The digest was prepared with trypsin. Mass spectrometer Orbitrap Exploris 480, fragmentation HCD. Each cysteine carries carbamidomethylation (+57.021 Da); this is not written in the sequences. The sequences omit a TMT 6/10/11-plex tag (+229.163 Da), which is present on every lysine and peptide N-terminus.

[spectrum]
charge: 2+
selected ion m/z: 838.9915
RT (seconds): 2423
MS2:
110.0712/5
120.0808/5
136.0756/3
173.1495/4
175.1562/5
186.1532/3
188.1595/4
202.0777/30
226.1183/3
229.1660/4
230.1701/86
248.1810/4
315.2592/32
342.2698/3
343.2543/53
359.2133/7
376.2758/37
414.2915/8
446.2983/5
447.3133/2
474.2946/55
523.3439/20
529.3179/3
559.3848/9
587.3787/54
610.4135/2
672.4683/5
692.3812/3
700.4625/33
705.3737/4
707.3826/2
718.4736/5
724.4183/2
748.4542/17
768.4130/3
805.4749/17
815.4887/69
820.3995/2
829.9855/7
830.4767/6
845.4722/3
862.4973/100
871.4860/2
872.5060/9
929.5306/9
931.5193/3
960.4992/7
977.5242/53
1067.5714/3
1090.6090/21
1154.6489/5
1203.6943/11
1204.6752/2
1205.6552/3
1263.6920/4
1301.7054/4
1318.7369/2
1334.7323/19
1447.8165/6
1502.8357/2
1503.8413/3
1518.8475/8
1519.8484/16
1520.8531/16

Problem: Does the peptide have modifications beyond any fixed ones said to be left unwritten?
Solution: Yes (deamidation on N5).

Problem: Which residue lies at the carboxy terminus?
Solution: K = lysine.

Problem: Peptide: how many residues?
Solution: 11 amino acid residues.

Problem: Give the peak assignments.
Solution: 862.4973 y(6); 230.1701 tag ion; 815.4887 b(5); 474.2946 b(2); 587.3787 b(3); 343.2543 b(1); 977.5242 y(7); 376.2758 y(1); 700.4625 b(4); 315.2592 a(1); 1090.6090 y(8); 523.3439 y(2); 1334.7323 y(10); 805.4749 y(5); 748.4542 y(4); 1203.6943 y(9); 559.3848 a(3); 872.5060 b(6); 929.5306 b(7); 829.9855 prec-H2O^2; 960.4992 y(7)-NH3; 830.4767 prec-NH3^2; 1154.6489 b(9); 672.4683 a(4); 446.2983 a(2); 120.0808 F immonium; 1301.7054 b(10); 845.4722 y(6)-NH3; 226.1183 int. PQ

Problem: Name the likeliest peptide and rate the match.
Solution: IMLLN(deam)GGPQFK (high, 99%)

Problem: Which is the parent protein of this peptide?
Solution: VOC family protein (EU348_09785, A0A411DMD6, Chryseobacterium indologenes), residues 47 to 57.